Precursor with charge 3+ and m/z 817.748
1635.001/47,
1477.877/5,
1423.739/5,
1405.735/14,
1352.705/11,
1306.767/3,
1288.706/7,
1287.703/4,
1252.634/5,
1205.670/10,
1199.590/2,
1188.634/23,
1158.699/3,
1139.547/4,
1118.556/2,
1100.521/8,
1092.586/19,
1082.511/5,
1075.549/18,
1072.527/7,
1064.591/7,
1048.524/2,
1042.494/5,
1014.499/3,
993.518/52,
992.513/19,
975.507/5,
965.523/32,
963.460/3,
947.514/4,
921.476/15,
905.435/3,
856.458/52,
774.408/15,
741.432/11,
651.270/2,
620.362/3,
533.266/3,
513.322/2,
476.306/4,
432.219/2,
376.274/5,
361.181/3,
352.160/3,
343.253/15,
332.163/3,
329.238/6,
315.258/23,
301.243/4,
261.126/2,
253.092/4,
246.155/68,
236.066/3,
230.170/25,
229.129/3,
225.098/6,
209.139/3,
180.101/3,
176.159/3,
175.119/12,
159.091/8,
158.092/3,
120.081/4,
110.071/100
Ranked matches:
* (+229.16)-IC(+57.02)TLDDH(+15.99)VLM(+15.99)AFAGLTADAR (prob. 0.25)
Measured neutral mass: 2450.222 Da
Fragment assignments:
110.071 → immonium H
120.081 → immonium F
158.092 → y1-17
175.119 → y1
229.129 → y2-17
230.170 → cleaved tag
246.155 → y2
261.126 → int. LM(+15.99)
315.258 → a1
332.163 → int. LM(+15.99)A
343.253 → b1
361.181 → y3
432.219 → y4
533.266 → y5
774.408 → y8
921.476 → y9
992.513 → y10
1072.527 → a7
1075.549 → y11-64
1082.511 → b7-18
1100.521 → b7
1139.547 → y11
1188.634 → y12-64
1199.590 → b8
1252.634 → y12
1287.703 → y13-64

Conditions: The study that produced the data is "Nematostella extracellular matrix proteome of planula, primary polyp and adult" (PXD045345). The sample was sourced from Nematostella vectensis. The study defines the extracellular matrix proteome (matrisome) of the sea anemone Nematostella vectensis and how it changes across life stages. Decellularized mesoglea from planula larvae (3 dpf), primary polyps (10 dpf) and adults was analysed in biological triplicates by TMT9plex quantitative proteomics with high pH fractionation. Digest: trypsin. MS used: Q Exactive.